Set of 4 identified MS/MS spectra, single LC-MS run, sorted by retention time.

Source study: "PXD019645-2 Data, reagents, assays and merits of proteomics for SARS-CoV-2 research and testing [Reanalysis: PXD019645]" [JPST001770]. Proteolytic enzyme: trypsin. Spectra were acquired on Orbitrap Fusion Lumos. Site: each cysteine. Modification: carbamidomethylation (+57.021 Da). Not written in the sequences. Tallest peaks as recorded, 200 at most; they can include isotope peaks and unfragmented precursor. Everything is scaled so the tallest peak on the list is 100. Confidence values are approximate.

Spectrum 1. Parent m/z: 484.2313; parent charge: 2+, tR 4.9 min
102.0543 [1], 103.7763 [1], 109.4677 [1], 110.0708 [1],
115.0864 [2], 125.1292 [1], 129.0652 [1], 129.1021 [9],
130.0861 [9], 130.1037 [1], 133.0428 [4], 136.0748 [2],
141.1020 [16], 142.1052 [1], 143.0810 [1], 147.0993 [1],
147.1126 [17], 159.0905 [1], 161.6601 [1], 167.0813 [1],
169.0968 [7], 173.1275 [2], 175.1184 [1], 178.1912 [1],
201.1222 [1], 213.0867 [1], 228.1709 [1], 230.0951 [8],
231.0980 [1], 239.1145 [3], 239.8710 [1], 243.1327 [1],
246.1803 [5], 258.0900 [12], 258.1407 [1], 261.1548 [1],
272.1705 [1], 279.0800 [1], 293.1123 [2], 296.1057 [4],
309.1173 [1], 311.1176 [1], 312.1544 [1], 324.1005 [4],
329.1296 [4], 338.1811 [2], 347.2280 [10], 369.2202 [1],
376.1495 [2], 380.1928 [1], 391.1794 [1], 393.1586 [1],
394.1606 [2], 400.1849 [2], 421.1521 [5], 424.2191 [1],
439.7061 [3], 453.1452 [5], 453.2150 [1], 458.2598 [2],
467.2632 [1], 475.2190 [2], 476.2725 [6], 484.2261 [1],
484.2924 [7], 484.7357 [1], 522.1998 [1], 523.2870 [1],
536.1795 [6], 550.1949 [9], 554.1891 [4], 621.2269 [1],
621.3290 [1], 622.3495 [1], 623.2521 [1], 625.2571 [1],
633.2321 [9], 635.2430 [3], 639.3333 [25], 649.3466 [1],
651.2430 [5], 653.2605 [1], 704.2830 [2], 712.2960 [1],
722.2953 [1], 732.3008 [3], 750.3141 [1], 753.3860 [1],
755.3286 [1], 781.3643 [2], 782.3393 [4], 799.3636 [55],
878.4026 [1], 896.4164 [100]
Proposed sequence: APCYETVK 0.99
Precursor mass error: -0.0 ppm
Order not shown by the fragments: none
Fragment assignments: {"102.0543": "E immonium", "129.1021": "y1-H2O", "130.0861": "y1-NH3", "130.1037": "y1-H2O iso1", "133.0428": "C(cam) immonium", "136.0748": "Y immonium", "141.1020": "a2", "142.1052": "a2 iso1", "147.1126": "y1", "169.0968": "b2", "173.1275": "int(TV-CO)", "201.1222": "int(TV)", "213.0867": "int(ET-H2O)", "228.1709": "y2-H2O", "230.0951": "int(PC-CO)", "231.0980": "int(ET)", "246.1803": "y2", "258.0900": "int(PC)", "293.1123": "int(YE)", "296.1057": "int(CY-CO)", "311.1176": "b3-H2O", "324.1005": "int(CY)", "329.1296": "b3", "347.2280": "y3", "376.1495": "int(YET-H2O)", "391.1794": "y6-H2O++", "394.1606": "int(YET)", "400.1849": "y6++", "421.1521": "int(PCY)", "439.7061": "y7-H2O++", "453.1452": "int(CYE)", "458.2598": "y4-H2O", "476.2725": "y4", "550.1949": "int(PCYE)", "554.1891": "int(CYET)", "621.2269": "b5", "621.3290": "y5-H2O", "639.3333": "y5", "651.2430": "int(PCYET)", "750.3141": "int(PCYETV)", "782.3393": "y6-NH3", "799.3636": "y6", "878.4026": "y7-H2O", "896.4164": "y7"}

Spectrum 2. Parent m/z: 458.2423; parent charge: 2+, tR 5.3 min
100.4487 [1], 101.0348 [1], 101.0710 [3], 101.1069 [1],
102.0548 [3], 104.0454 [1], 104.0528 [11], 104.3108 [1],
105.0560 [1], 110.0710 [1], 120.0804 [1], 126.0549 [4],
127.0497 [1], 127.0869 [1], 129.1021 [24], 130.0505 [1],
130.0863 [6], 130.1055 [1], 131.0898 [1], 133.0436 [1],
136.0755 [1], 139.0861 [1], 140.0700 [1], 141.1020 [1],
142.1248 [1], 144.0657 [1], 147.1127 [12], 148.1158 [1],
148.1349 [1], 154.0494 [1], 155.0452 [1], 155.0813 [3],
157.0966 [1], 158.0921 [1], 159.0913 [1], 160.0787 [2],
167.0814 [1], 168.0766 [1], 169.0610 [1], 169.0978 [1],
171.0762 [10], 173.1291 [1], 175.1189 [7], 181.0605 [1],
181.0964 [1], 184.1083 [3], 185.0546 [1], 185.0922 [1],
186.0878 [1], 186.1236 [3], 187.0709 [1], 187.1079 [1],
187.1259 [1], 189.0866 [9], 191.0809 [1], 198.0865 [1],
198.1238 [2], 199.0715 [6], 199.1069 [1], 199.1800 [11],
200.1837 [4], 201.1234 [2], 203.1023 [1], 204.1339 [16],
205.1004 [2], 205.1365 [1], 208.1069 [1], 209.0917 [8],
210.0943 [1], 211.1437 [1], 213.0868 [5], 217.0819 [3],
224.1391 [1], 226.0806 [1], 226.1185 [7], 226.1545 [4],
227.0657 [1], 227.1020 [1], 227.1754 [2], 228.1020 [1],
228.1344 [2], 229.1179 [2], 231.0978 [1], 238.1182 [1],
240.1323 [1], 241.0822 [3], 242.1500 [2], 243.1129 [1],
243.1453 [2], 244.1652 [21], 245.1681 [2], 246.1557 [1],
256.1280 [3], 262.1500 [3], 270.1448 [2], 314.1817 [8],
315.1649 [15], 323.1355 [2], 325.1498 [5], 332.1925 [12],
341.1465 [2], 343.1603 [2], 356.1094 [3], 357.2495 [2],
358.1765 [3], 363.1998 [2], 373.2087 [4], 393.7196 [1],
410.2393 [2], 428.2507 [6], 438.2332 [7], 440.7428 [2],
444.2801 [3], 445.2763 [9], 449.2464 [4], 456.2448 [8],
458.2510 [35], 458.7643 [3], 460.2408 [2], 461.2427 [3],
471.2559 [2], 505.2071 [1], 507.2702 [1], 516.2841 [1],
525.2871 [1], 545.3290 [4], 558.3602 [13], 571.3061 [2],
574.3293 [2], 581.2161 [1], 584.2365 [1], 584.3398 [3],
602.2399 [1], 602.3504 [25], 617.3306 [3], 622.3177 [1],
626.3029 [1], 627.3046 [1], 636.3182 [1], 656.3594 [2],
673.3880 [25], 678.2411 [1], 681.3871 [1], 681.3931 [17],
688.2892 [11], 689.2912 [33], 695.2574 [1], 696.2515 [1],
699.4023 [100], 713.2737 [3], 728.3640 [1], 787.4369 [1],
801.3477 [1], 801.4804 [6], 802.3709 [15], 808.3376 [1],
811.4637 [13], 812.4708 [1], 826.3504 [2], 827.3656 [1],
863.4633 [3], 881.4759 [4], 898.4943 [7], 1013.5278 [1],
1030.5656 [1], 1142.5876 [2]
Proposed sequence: ESPGTSLPK 0.99
Precursor mass error: -0.9 ppm
Order not shown by the fragments: none
Fragment assignments: {"101.1069": "K immonium", "102.0548": "a1", "129.1021": "y1-H2O", "130.0863": "y1-NH3", "130.1055": "y1-H2O iso1", "131.0898": "y1-NH3 iso1", "147.1127": "y1", "148.1158": "y1 iso1", "189.0866": "a2", "199.0715": "b2-H2O", "217.0819": "b2", "226.1545": "y2-H2O", "238.1182": "int(PGT-H2O)", "244.1652": "y2", "245.1681": "y2 iso1", "256.1280": "int(PGT)", "343.1603": "int(SPGT)", "357.2495": "y3", "393.7196": "y8++", "444.2801": "y4", "456.2448": "int(PGTSL)", "545.3290": "y5", "584.3398": "y6-H2O", "602.3504": "y6", "681.3931": "y7-H2O", "699.4023": "y7"}

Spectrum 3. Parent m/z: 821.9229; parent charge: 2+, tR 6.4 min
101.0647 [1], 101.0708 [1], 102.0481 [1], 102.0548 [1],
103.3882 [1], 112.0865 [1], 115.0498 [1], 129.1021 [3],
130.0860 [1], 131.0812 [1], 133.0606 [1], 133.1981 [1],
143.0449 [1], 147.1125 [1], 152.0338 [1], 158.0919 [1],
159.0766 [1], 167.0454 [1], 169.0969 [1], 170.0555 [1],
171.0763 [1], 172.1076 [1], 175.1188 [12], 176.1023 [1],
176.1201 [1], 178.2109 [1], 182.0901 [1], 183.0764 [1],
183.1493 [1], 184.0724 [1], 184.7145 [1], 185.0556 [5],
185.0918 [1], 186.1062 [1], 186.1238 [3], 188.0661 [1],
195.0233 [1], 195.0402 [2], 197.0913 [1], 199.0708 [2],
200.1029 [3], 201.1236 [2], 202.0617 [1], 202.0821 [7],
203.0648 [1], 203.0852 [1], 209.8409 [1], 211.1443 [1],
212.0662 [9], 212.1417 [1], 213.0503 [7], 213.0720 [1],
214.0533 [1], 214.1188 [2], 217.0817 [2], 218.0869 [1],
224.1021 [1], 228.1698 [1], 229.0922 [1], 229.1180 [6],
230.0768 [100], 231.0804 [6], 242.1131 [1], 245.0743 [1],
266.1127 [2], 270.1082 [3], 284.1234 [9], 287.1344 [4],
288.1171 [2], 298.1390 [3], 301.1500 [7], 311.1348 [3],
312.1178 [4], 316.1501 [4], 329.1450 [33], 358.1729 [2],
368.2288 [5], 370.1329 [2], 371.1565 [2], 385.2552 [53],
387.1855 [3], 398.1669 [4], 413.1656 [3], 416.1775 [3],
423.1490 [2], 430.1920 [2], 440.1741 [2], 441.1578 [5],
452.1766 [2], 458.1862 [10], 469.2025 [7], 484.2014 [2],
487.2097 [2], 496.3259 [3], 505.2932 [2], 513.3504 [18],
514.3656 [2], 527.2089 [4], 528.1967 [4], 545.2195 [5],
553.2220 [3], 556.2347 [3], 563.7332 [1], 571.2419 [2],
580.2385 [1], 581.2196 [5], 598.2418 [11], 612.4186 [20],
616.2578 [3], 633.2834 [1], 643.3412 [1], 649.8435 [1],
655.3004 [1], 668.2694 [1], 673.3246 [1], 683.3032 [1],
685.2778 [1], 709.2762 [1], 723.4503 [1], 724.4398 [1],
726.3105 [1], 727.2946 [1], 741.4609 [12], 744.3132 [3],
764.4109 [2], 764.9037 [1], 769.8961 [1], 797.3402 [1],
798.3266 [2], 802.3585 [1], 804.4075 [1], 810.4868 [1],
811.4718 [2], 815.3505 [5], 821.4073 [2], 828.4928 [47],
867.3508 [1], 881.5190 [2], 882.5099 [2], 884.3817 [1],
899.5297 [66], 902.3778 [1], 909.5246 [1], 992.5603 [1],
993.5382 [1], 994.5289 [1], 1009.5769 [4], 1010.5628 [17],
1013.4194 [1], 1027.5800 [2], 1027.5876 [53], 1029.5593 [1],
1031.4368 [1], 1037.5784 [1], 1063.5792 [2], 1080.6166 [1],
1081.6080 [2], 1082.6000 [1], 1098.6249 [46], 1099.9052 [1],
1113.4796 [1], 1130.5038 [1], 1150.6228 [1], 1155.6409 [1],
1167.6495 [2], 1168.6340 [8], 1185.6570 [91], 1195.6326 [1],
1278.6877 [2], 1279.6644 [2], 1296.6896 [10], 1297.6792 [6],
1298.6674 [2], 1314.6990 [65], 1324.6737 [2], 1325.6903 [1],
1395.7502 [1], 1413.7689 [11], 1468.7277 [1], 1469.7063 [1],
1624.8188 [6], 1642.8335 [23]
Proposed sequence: DNVESAQASEVKPLR 0.99
Precursor mass error: -0.6 ppm
Order not shown by the fragments: P13-L14
Fragment assignments: {"101.0708": "Q immonium", "102.0548": "E immonium", "112.0865": "R-NH3 immonium", "131.0812": "int(SA-CO)", "158.0919": "y1-NH3", "159.0766": "int(SA)", "172.1076": "int(AQ-CO)", "175.1188": "y1", "176.1201": "y1 iso1", "183.1493": "int(PL-CO)", "186.1238": "int(NV-CO)", "199.0708": "int(ES-H2O)", "200.1029": "int(AQ)", "201.1236": "int(VE-CO)", "202.0821": "a2", "203.0852": "a2 iso1", "211.1443": "int(PL)", "212.0662": "b2-H2O", "213.0503": "b2-NH3", "213.0720": "b2-H2O iso1", "214.0533": "b2-NH3 iso1", "214.1188": "int(NV)", "217.0817": "int(ES)", "218.0869": "int(ES) iso1", "228.1698": "int(VK)", "229.1180": "int(VE)", "230.0768": "b2", "231.0804": "b2 iso1", "270.1082": "int(ESA-H2O)", "287.1344": "int(SAQ)", "288.1171": "int(ESA)", "298.1390": "int(VES-H2O)", "301.1500": "a3", "311.1348": "b3-H2O", "312.1178": "b3-NH3", "316.1501": "int(VES)", "329.1450": "b3", "358.1729": "int(SAQA)", "368.2288": "y3-NH3", "385.2552": "y3", "387.1855": "int(VESA)", "416.1775": "int(ESAQ)", "430.1920": "a4", "440.1741": "b4-H2O", "441.1578": "b4-NH3", "458.1862": "b4", "496.3259": "y4-NH3", "505.2932": "y9-H2O++", "513.3504": "y4", "527.2089": "b5-H2O", "528.1967": "b5-NH3", "545.2195": "b5", "598.2418": "b6-H2O", "612.4186": "y5", "616.2578": "b6", "723.4503": "y6-H2O", "724.4398": "y6-NH3", "726.3105": "b7-H2O", "727.2946": "b7-NH3", "741.4609": "y6", "744.3132": "b7", "764.4109": "y14++", "797.3402": "b8-H2O", "798.3266": "b8-NH3", "810.4868": "y7-H2O", "811.4718": "y7-NH3", "815.3505": "b8", "828.4928": "y7", "881.5190": "y8-H2O", "882.5099": "y8-NH3", "884.3817": "b9-H2O", "899.5297": "y8", "902.3778": "b9", "1009.5769": "y9-H2O", "1010.5628": "y9-NH3", "1013.4194": "b10-H2O", "1027.5876": "y9", "1080.6166": "y10-H2O", "1081.6080": "y10-NH3", "1098.6249": "y10", "1130.5038": "b11", "1167.6495": "y11-H2O", "1168.6340": "y11-NH3", "1185.6570": "y11", "1296.6896": "y12-H2O", "1314.6990": "y12", "1395.7502": "y13-H2O", "1413.7689": "y13", "1468.7277": "b14", "1642.8335": "parent"}

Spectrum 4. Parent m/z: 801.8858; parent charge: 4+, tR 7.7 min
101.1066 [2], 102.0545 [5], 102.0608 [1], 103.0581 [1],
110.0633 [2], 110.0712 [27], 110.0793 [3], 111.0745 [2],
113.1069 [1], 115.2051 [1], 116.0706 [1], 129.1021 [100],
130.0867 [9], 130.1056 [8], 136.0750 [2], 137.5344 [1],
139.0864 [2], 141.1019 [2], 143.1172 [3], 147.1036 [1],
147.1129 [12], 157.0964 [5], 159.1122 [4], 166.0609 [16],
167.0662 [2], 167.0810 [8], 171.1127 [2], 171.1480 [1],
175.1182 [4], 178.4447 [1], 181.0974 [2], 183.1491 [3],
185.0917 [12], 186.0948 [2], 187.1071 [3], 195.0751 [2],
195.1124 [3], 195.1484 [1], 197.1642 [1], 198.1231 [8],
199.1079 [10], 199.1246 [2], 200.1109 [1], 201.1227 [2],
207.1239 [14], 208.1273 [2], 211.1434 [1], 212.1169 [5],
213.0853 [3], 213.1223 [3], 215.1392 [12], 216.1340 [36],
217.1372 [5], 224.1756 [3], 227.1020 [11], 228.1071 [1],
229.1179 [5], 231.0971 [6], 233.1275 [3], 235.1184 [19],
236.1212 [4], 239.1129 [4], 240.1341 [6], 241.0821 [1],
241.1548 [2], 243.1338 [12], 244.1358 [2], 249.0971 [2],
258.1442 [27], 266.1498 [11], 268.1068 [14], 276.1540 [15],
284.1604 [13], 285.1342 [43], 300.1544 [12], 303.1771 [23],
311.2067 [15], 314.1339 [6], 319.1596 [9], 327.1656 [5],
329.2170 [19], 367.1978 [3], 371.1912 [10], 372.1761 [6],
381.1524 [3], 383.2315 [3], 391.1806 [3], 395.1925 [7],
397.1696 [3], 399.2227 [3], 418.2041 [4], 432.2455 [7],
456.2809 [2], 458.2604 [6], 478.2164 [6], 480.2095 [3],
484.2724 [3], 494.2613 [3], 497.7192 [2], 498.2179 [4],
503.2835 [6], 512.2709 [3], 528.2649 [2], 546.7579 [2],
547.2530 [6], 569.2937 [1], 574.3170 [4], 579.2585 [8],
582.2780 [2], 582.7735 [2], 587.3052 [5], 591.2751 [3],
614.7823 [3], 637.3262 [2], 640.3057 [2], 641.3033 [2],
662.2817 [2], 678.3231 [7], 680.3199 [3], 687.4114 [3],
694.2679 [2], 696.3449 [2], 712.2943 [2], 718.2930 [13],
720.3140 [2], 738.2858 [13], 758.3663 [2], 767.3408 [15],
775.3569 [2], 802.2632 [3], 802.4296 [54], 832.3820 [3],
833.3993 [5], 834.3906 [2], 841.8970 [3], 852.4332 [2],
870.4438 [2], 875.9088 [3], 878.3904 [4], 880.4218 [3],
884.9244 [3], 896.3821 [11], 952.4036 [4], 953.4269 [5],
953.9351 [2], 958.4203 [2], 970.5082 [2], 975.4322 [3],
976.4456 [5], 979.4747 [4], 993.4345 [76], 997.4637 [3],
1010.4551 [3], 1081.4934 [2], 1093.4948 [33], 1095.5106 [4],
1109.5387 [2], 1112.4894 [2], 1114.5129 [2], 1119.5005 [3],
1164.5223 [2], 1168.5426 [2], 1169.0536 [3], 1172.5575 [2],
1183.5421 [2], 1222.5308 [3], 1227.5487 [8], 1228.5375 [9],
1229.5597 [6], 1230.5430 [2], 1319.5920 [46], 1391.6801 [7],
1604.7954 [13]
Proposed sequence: SKIEEPSVVETTHQDSPLPHPESTTSDEK 0.99
Precursor mass error: +1.1 ppm
Order not shown by the fragments: S1-K2, P6-Q14, D15-L18, P19-H20, S23-T24
Fragment assignments: {"101.1066": "K immonium", "102.0545": "E immonium", "103.0581": "E immonium iso1", "110.0712": "H immonium", "111.0745": "H immonium iso1", "129.1021": "y1-H2O", "130.0867": "y1-NH3", "130.1056": "y1-H2O iso1", "147.1129": "y1", "198.1231": "b2-H2O", "199.1079": "b2-NH3", "199.1246": "b2-H2O iso1", "200.1109": "b2-NH3 iso1", "216.1340": "b2", "217.1372": "b2 iso1", "231.0971": "y4-NH3++", "258.1442": "y2-H2O", "266.1498": "int(PSV-H2O)", "276.1540": "y2", "284.1604": "int(PSV)", "311.2067": "b3-H2O", "314.1339": "int(EPS)", "329.2170": "b3", "372.1761": "int(IEE)", "381.1524": "int(HQD)", "383.2315": "int(PSVV)", "391.1806": "y3", "458.2604": "b4", "478.2164": "y4", "512.2709": "int(PSVVE)", "547.2530": "y15+++", "569.2937": "b5-H2O", "579.2585": "y5", "587.3052": "b5", "767.3408": "y7", "875.9088": "b16-NH3++", "896.3821": "y8", "975.4322": "y9-H2O", "993.4345": "y9", "1112.4894": "y10-H2O", "1227.5487": "y11"}